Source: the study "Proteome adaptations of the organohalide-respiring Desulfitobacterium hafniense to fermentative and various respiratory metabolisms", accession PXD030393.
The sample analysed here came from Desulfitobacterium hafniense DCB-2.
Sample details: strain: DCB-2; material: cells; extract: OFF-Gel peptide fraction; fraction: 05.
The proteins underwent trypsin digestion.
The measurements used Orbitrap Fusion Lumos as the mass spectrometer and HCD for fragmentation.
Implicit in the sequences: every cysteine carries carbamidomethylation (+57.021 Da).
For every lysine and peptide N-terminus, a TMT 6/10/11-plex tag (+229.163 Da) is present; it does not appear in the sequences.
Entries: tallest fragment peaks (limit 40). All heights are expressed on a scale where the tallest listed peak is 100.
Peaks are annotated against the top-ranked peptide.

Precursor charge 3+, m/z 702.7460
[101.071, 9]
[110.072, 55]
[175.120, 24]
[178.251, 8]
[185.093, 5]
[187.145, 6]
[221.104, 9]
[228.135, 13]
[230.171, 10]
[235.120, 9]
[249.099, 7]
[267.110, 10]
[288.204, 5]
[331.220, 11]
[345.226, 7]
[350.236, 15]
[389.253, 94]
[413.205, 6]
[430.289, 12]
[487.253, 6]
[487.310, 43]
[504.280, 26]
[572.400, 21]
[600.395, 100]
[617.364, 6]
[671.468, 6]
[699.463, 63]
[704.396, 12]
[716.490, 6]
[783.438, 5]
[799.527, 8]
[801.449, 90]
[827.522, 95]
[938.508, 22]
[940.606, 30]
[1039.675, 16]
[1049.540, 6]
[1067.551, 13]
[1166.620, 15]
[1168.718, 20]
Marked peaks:
101.071 Imm-Q
110.072 Imm-H
175.120 y1
185.093 int PS
228.135 int VQ
230.171 cleaved tag
235.120 int HP
249.099 int EH-H2O
267.110 int EH
288.204 y2
331.220 b1
389.253 y3
413.205 int PSLN(deam)
430.289 b2
487.253 y4-NH3
487.310 b3
504.280 y4
572.400 a4
600.395 b4
617.364 y5
671.468 a5
699.463 b5
704.396 y6
783.438 y7-H2O
799.527 a6
801.449 y7
827.522 b6
938.508 y8
940.606 b7
1039.675 b8
1049.540 y9-H2O
1067.551 y9
1166.620 y10
1168.718 b9
Peptide candidates:
1. TVGIVQIVEHPSLN(deam)TIR (confident, 99%)
PTMs: deamidation on N14; Formula: C91[13C]4H161N24[15N]O28; Error: +5.4 ppm; Matched intensity: 94%; Bond coverage: 16 of 16; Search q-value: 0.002; Source protein: ABC transporter substrate-binding protein (Dhaf_4553, B8FWQ6); Position in protein: 35-51; Species: Desulfitobacterium hafniense; Precursor neutral mass: 2105.216 Da